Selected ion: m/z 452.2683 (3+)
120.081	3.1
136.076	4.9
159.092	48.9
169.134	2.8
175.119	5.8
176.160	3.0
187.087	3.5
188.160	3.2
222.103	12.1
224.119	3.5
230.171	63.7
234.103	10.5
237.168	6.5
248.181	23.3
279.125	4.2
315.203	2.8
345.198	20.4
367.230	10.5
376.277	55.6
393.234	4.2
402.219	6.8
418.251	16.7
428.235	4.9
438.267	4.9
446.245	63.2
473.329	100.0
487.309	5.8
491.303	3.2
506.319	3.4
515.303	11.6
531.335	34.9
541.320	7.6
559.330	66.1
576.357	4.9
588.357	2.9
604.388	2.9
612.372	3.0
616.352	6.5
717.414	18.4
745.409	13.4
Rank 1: (+229.16)-DTLWHPK(+229.16)
Posterior probability: 99%
Could also be: none close
Modifications: a TMT 6/10/11-plex tag on the N-terminus and a TMT 6/10/11-plex tag on K7
Matched intensity: 77%
Protein match: Erbin (Erbin, Q80TH2)
Residues: 987-993
Species: Mus musculus
Peak labels: 376.28 [y(1) +K(+229.16)]; 473.33 [y(2) +P]; 237.17 [y(2) 2+]; 345.20 [b(1) +(+229.16)-D]; 446.25 [b(2) +T]; 559.33 [b(3) +L]; 745.41 [b(4) +W]; 428.24 [b(2)-H2O]; 541.32 [b(3)-H2O]; 418.25 [a(2)]; 531.34 [a(3)]; 717.41 [a(4)]; 159.09 [imm. W]; 230.17 [tag ion]

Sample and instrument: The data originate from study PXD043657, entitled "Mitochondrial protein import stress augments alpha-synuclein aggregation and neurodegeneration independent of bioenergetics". Organism: Mus musculus. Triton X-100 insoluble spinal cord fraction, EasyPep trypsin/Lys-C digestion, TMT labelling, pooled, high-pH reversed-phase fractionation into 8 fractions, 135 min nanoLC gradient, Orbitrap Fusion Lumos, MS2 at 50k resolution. Sample conditions: material: spinal cord, Triton X-100 insoluble fraction; extract: 0.5% Triton X-100 insoluble fraction. Enzyme used for proteolysis: trypsin. The experiment used Orbitrap Fusion Lumos as its mass spectrometer.